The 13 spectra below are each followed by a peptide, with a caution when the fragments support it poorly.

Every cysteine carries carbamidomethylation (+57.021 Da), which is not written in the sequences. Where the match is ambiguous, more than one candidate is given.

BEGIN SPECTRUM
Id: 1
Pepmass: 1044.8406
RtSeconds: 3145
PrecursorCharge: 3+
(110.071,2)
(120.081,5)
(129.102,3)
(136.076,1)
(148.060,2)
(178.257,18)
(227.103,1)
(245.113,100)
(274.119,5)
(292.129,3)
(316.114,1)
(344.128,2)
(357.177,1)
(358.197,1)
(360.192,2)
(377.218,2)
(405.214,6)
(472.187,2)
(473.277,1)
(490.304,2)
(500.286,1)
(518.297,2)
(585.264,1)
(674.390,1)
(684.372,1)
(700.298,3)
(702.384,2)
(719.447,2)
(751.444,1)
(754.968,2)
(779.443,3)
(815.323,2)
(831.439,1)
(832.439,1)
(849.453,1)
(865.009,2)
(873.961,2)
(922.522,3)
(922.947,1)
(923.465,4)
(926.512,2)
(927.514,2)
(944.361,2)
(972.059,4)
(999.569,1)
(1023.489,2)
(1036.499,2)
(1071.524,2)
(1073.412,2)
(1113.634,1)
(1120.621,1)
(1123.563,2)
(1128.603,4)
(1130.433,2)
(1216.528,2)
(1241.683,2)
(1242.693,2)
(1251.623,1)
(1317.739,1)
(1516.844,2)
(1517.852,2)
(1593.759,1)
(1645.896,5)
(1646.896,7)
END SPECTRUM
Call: GSFLLTTFPRPVTVEPMDQLDDEEGLPE
Certainty: 0.90
Molecular formula: C139H214N32O48S
Calculated mass: 3131.5009 Da
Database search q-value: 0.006
Organism: Homo sapiens
Explained peaks:
y1 148.060
y2 245.113
y3 358.197
b3 292.129
b4 405.214
b5 518.297
b10 1120.621
b14 1516.844
b15 1645.896
y2-H2O 227.103
b3-H2O 274.119
b5-H2O 500.286
b7-H2O 702.384
b8-H2O 849.453
a4 377.218
a5 490.304
int. EEG 316.114
int. PMD 344.128
int. DQL 357.177
int. PMDQ 472.187
int. PMDQLD 700.298
imm(F) 120.081
b14 13C 1517.852
b15 13C 1646.896

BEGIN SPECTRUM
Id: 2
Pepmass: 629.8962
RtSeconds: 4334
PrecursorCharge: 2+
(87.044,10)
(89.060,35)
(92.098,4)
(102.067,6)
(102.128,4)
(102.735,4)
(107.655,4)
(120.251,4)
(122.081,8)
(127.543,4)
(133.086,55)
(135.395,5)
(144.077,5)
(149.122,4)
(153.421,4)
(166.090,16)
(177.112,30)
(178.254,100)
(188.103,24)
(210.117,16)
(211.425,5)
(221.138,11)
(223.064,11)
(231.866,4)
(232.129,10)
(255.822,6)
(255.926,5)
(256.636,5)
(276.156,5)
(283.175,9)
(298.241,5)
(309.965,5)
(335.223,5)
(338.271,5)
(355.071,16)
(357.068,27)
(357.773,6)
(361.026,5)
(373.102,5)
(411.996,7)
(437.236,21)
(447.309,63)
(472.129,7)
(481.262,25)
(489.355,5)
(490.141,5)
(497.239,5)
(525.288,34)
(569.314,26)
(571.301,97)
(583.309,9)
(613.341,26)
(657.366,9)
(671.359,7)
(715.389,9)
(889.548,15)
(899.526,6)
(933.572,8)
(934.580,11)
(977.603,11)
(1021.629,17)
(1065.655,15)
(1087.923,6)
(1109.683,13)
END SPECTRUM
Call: no peptide assigned

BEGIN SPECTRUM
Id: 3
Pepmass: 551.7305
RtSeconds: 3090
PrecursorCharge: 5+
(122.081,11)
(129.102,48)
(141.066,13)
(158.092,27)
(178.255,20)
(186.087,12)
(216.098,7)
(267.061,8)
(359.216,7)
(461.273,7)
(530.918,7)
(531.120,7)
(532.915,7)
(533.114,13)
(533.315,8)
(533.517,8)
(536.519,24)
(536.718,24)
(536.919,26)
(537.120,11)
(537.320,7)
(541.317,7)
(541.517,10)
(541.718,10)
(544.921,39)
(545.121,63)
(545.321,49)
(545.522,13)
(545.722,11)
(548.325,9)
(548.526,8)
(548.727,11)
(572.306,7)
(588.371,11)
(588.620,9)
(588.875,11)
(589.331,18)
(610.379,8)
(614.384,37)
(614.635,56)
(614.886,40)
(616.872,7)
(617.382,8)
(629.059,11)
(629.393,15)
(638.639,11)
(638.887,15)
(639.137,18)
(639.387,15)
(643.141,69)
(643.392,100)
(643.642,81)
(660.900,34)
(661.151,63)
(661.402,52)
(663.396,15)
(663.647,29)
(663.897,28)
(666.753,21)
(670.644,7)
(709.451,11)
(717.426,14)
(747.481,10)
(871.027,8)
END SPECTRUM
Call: no reliable match

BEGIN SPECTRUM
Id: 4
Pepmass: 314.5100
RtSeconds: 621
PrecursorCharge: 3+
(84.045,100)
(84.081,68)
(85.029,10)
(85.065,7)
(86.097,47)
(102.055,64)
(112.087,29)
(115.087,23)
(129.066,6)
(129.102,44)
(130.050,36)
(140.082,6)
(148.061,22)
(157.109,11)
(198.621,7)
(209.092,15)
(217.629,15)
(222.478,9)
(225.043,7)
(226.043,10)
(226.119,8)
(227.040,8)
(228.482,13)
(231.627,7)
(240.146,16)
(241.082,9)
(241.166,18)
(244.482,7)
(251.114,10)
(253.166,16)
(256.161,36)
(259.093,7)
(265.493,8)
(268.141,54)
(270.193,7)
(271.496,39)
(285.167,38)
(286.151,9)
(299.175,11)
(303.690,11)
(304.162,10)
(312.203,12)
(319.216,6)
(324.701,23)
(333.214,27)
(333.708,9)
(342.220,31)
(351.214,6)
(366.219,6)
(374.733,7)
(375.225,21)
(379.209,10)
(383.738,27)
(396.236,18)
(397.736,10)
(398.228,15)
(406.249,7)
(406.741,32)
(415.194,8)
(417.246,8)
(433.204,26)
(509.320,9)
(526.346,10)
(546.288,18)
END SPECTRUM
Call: (-17.03)-QRKLREE
Certainty: 0.90
Molecular formula: C39H68N14O13
Calculated mass: 940.5090 Da
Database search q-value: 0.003
Explained peaks:
y1 148.061
y3 433.204
y4 546.288
b2 268.141
b3 396.236
b3²⁺ 198.621
b4 509.320
b5²⁺ 333.214
b6²⁺ 397.736
y1-H2O 130.050
y2-H2O 259.093
y3-H2O 415.194
y6-H2O²⁺ 406.741
b2-NH3 251.114
b3-NH3 379.209
b5-NH3²⁺ 324.701
a1 84.045
a2 240.146
imm(K-NH3) 84.081
imm(L/I) 86.097
imm(E) 102.055
imm(R-NH3) 112.087

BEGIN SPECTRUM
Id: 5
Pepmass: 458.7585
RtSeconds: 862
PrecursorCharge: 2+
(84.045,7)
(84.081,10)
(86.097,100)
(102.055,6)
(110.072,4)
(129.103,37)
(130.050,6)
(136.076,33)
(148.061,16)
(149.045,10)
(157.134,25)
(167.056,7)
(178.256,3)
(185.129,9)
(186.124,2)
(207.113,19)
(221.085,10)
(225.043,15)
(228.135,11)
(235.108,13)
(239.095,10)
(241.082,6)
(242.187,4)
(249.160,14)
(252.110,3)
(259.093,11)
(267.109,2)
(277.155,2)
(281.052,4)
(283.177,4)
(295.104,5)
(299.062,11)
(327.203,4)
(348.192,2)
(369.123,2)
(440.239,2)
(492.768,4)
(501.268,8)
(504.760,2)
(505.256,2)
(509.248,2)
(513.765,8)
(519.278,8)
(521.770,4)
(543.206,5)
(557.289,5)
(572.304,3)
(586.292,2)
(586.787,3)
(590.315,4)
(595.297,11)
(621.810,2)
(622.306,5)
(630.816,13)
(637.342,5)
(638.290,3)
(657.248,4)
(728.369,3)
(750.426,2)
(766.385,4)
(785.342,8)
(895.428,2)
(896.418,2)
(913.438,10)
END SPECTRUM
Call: unknown

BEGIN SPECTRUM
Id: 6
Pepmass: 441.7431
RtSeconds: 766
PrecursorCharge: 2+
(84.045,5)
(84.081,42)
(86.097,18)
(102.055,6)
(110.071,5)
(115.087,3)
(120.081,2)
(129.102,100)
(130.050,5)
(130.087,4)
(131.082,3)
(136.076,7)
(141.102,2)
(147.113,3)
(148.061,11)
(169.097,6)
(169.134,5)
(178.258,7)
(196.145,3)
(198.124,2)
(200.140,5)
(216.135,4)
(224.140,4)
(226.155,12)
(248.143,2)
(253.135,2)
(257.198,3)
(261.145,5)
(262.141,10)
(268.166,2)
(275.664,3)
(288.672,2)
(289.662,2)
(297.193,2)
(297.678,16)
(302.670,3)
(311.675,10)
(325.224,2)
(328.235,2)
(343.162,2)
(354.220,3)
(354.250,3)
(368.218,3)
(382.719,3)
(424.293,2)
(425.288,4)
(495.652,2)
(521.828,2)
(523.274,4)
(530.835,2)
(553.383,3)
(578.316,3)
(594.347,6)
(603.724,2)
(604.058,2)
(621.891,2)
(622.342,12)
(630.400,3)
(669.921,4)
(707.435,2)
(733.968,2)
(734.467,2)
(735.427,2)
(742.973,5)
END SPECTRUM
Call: none found

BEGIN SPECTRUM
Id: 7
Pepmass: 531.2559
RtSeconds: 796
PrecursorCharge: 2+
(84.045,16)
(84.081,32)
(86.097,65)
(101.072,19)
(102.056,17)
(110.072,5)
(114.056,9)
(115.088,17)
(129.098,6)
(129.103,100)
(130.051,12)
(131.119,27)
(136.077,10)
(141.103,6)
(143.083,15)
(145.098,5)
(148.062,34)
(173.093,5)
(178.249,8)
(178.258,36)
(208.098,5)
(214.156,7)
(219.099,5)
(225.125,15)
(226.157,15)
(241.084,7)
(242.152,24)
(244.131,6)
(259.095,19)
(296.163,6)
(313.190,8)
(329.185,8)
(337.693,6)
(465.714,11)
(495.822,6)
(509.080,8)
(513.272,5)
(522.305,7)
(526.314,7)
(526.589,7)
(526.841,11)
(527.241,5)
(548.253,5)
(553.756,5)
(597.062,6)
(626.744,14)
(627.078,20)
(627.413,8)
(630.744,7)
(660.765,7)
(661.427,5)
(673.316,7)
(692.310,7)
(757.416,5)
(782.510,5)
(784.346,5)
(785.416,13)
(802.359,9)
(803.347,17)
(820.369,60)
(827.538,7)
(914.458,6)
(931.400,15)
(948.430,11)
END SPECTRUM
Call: LQQRMQEE
Certainty: 0.99
Molecular formula: C42H72N14O16S
Calculated mass: 1060.4971 Da
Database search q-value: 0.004
Organism: Homo sapiens
Explained peaks:
y1 148.062
y5 692.310
y6 820.369
y7 948.430
b2 242.152
b4 526.314
b5²⁺ 329.185
b6 785.416
b7 914.458
y1-H2O 130.051
y2-H2O 259.095
y6-H2O 802.359
y6-NH3 803.347
y7-NH3 931.400
y7-H2O²⁺ 465.714
b2-NH3 225.125
a2 214.156
a6 757.416
imm(E-H2O) 84.045
imm(L/I) 86.097
imm(Q) 101.072
imm(E) 102.056

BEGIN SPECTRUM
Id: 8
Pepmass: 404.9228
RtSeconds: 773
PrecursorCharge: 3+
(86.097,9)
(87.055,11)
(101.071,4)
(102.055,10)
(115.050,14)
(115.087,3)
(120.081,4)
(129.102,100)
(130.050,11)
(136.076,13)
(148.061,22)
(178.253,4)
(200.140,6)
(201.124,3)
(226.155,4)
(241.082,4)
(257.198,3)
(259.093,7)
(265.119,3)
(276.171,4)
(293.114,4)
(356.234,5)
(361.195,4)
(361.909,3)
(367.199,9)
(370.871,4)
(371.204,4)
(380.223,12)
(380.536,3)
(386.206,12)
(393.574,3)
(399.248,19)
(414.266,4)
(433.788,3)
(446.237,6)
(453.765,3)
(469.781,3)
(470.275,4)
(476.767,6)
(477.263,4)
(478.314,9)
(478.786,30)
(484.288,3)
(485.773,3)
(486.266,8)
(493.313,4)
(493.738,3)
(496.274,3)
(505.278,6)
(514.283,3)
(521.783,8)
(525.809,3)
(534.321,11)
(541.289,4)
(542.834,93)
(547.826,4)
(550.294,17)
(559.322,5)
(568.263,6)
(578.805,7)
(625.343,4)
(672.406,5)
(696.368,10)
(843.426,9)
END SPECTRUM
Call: KKQRLLARAE
Certainty: 0.98
Molecular formula: C52H97N19O14
Calculated mass: 1211.7462 Da
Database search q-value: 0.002
Organism: Homo sapiens
Explained peaks:
y1 148.061
y4 446.237
y5 559.322
y6 672.406
y8²⁺ 478.786
y9²⁺ 542.834
b2 257.198
b2²⁺ 129.102
y1-H2O 130.050
y8-H2O²⁺ 469.781
y8-NH3²⁺ 470.275
y9-NH3²⁺ 534.321
precursor-NH3³⁺ 399.248
imm(L/I) 86.097
imm(Q) 101.071
imm(E) 102.055

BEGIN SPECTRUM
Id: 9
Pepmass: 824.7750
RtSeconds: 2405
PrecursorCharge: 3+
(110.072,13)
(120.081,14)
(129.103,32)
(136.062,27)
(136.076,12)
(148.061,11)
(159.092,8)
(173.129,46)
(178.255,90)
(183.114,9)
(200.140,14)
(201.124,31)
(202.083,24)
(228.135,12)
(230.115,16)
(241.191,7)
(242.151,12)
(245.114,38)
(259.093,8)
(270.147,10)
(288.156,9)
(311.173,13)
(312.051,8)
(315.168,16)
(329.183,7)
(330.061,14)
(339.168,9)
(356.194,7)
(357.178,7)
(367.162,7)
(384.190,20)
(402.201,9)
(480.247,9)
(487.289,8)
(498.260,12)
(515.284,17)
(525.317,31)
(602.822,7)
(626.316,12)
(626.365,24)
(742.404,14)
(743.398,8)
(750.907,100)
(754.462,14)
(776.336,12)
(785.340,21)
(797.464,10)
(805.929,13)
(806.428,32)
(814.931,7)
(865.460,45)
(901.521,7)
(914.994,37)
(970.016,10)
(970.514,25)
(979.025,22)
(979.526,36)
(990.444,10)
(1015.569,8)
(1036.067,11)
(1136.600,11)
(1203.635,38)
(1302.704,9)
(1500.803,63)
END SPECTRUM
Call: no peptide assigned

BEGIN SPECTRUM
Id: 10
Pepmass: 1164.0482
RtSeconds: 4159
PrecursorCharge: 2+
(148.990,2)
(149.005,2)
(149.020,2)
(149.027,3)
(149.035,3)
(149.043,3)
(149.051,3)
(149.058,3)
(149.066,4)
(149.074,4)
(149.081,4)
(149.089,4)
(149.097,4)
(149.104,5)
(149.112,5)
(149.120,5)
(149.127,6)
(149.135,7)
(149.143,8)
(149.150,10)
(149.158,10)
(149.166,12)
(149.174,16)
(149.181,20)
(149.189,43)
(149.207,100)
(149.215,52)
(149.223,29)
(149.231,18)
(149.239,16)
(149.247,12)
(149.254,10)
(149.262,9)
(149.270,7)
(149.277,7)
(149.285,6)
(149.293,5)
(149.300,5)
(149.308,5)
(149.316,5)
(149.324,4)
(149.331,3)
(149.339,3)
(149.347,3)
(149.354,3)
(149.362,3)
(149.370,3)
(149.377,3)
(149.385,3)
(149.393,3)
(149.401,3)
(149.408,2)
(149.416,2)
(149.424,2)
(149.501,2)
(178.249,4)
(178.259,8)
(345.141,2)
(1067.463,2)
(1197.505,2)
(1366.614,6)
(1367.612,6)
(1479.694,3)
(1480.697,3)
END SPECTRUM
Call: unassigned

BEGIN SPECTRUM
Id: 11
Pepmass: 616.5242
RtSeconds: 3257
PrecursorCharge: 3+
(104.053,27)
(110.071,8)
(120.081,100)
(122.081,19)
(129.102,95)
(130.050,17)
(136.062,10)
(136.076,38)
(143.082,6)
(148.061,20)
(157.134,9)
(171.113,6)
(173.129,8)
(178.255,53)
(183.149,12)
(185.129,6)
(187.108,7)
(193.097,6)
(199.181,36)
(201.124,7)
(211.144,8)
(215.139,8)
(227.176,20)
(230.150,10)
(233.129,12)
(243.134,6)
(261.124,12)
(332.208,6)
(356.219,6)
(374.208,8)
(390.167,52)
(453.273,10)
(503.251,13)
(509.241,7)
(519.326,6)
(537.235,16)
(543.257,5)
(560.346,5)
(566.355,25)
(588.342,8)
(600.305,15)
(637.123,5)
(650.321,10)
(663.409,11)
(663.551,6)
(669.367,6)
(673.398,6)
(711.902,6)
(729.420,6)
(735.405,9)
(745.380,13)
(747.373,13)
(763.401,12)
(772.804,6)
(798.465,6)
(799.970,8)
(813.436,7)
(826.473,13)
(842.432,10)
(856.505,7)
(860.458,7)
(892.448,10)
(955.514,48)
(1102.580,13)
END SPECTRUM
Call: none found

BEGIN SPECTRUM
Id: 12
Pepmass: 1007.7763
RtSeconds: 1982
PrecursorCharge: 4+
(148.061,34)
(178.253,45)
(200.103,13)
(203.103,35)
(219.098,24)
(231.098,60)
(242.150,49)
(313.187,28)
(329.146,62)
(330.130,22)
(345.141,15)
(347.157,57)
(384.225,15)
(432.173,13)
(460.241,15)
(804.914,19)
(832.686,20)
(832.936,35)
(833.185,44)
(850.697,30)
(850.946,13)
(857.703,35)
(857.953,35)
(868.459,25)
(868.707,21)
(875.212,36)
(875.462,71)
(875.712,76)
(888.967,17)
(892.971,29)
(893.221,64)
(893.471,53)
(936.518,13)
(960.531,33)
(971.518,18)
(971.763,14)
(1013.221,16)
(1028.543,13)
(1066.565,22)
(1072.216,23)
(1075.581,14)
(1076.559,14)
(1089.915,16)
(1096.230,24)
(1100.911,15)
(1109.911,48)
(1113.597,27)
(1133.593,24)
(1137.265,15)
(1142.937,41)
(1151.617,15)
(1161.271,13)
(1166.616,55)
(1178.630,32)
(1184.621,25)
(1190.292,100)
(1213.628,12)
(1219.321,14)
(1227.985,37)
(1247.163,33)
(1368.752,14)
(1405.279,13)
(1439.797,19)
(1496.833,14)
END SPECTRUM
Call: TENSTSAPAAKPKRAKASKKSTDHPKYSDMIVAAIQAE
Certainty: 0.90
Molecular formula: C172H287N51O58S
Calculated mass: 4027.0797 Da
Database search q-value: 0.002
Organism: Homo sapiens
Explained peaks:
y1 148.061
y2 219.098
y3 347.157
y4 460.241
b2 231.098
b3 345.141
b4 432.173
b23²⁺ 1178.630
b24²⁺ 1247.163
b29³⁺ 1028.543
b30³⁺ 1072.216
b31³⁺ 1109.911
b32³⁺ 1142.937
b33³⁺ 1166.616
b34³⁺ 1190.292
b35³⁺ 1227.985
y3-H2O 329.146
y3-NH3 330.130
a2 203.103
int. VAA 242.150
int. AIQ 313.187
int. AAIQ 384.225

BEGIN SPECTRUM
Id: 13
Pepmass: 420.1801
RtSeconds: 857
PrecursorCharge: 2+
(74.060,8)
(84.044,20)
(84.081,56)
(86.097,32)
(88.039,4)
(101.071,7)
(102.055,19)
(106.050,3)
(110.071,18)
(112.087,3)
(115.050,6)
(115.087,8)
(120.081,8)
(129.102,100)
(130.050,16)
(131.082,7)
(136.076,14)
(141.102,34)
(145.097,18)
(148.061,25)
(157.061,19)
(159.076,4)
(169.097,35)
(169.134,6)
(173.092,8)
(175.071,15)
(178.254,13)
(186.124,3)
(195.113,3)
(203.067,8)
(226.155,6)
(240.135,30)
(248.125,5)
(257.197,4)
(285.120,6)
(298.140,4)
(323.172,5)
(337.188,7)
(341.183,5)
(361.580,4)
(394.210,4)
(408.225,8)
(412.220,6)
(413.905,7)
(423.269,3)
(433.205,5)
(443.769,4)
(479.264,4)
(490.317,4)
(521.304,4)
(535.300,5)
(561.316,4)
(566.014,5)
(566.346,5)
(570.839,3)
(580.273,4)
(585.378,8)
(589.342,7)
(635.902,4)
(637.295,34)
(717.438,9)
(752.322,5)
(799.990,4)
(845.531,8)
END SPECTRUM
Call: SDGFREE
Certainty: 0.95
Molecular formula: C34H50N10O15
Calculated mass: 838.3457 Da
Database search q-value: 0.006
Organism: Homo sapiens
Explained peaks:
y1 148.061
y3 433.205
y4 580.273
y5 637.295
y6 752.322
b2 203.067
y1-H2O 130.050
a2 175.071
imm(E-H2O) 84.044
imm(D) 88.039
imm(E) 102.055
imm(R-NH3) 112.087
imm(F) 120.081

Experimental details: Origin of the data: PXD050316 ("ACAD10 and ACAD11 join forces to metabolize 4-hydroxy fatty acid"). The sample derives from Homo sapiens. The sample: material: cell lysate affinity pull-down; extract: anti-HA pull-down. Proteolysis: Glu-C. Acquisition: HCD on Orbitrap Fusion Lumos.